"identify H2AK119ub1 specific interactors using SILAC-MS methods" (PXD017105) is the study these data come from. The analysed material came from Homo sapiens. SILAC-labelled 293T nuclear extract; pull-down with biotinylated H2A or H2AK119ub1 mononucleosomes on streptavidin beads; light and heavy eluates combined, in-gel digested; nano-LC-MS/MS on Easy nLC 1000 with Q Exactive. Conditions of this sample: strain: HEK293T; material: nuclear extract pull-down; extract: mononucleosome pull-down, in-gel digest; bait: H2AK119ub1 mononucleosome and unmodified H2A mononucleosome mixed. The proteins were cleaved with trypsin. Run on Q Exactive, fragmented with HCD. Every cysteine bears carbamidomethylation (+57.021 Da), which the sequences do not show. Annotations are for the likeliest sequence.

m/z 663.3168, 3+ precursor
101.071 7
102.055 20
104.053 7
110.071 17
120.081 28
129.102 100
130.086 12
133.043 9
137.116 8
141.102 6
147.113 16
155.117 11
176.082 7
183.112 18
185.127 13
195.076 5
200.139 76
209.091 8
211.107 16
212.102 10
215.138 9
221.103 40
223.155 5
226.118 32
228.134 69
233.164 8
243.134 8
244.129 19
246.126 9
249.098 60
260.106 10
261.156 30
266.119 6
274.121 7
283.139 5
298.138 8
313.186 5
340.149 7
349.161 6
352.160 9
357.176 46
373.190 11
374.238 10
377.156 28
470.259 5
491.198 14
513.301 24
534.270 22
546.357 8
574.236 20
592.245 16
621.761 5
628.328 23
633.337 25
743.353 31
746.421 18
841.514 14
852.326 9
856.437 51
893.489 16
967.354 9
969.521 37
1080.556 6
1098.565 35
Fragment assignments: 147.113 (y1 +K), 261.156 (y2 +N), 374.238 (y3 +L), 534.270 (y4 +C), 633.337 (y5 +V), 746.421 (y6 +I), 893.489 (y7 +F), 249.098 (b2 +[Gln->pyro-Glu]-QH), 377.156 (b3 +Q), 491.198 (b4 +N), 592.245 (b5 +T), 852.326 (b7 +ME), 967.354 (b8 +D), 621.761 (b10^2 +KF), 129.102 (y1-H2O), 130.086 (y1-NH3), 244.129 (y2-NH3), 574.236 (b5-H2O), 221.103 (a2), 349.161 (a3), 373.190 (internal IVC), 101.071 (immonium Q), 102.055 (immonium E), 104.053 (immonium M), 110.071 (immonium H), 120.081 (immonium F), 133.043 (immonium C(cam))
Proposed sequence: [Gln->pyro-Glu]-QHQNTMEDKFIVCLNK - confident
Mods: cyclisation to pyroglutamate on the N-terminus
Precursor mass error: -0.3 ppm
Source protein: DNA-dependent protein kinase catalytic subunit (PRKDC, P78527)
Location: 2351-2366
Organism: Homo sapiens
Observed mass: 1986.929 Da
Residues whose order the peaks leave open: Q1-H2, M6-E7